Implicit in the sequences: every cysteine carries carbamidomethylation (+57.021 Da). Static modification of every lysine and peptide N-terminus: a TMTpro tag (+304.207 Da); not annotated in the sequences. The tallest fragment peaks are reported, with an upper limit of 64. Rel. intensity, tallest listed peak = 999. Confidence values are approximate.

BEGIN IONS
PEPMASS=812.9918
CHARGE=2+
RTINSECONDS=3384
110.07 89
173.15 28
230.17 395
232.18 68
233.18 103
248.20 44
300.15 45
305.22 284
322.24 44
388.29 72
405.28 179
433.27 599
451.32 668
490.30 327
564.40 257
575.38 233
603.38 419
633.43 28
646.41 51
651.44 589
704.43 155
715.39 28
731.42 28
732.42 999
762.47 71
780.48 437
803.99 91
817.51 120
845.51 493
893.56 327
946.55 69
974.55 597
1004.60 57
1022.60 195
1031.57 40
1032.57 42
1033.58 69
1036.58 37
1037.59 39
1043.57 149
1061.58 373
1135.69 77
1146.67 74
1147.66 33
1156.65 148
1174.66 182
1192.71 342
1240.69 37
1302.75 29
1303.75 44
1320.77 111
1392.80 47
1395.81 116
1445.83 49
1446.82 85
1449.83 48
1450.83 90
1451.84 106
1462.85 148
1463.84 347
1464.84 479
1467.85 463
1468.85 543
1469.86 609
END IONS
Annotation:
| m/z | ion |
|---|---|
| 451.32 | y1 |
| 564.40 | y2 |
| 651.44 | y3 |
| 780.48 | y4 |
| 893.56 | y5 |
| 1022.60 | y6 |
| 1135.69 | y7 |
| 1192.71 | y8 |
| 433.27 | b1 |
| 490.30 | b2 |
| 603.38 | b3 |
| 732.42 | b4 |
| 845.51 | b5 |
| 974.55 | b6 |
| 1061.58 | b7 |
| 1174.66 | b8 |
| 633.43 | y3-H2O |
| 762.47 | y4-H2O |
| 1004.60 | y6-H2O |
| 715.39 | b4-NH3 |
| 1043.57 | b7-H2O |
| 1156.65 | b8-H2O |
| 405.28 | a1 |
| 575.38 | a3 |
| 704.43 | a4 |
| 817.51 | a5 |
| 946.55 | a6 |
| 1033.58 | a7 |
| 1146.67 | a8 |
| 803.99 | precursor-H2O(2+) |
| 300.15 | int GLE |
| 305.22 | intact tag |
Best match: QGLEIESLK
Reliability: 0.99
Precursor error: -0.1 ppm | Intensity explained: 66% | Bond coverage: 8 of 8 | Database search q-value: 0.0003 | Taxon: Homo sapiens | Neutral mass: 1623.969 Da | Order not fixed by the main ion series: none

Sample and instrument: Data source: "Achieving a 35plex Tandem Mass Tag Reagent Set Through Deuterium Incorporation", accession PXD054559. organism=Homo sapiens. Sample conditions: material: cells. Proteolysis: trypsin. Fragment ions were generated by HCD.